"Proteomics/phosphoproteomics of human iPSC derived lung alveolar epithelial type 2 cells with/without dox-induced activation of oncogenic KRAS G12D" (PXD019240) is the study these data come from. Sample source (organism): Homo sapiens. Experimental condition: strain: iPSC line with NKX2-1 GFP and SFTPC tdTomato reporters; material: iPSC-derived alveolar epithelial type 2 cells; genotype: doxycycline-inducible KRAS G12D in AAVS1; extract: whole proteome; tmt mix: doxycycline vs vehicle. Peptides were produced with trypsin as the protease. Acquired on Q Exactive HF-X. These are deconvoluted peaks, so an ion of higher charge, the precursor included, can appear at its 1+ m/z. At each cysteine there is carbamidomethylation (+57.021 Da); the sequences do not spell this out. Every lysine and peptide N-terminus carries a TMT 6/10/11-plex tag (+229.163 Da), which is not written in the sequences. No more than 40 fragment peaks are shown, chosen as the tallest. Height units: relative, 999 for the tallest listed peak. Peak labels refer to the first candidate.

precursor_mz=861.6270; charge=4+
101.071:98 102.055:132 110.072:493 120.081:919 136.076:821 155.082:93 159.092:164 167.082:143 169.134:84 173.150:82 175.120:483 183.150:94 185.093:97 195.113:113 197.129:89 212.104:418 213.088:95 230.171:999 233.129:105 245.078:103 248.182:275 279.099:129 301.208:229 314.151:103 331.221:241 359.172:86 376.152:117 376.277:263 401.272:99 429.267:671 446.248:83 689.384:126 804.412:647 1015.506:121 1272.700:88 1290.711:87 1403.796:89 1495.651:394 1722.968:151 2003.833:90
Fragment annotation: Q immonium = 101.071, E immonium = 102.055, F immonium = 120.081, Y immonium = 136.076, y1 = 175.120, internal DP-CO = 185.093, internal PN = 212.104, internal DP = 213.088, whole tag = 230.171, internal DE = 245.078, internal YD = 279.099, b1 = 301.208, y2 = 331.221, internal PNF = 359.172, internal PYD = 376.152, a2 = 401.272, b2 = 429.267, y3 = 446.248, b4 = 689.384, b5 = 804.412, b7 = 1015.506, y12 = 1495.651, y16 = 2003.833
Putative peptide: AQPYDPNFYDETYDYGGFTMMFDDRR, fairly high
Formula: C152[13C]4H212N35[15N]O49S2; Monoisotopic mass: 3442.4750 Da; Precursor error: +1.1 ppm; Explained intensity: 74%; Bonds covered: 10 of 25; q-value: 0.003; Protein: Heterogeneous nuclear ribonucleoprotein K (HNRNPK, P61978); Organism: Homo sapiens; Order taken from the database: P3-Y4, P6-N7, F8-D10, E11-D14, Y15-D23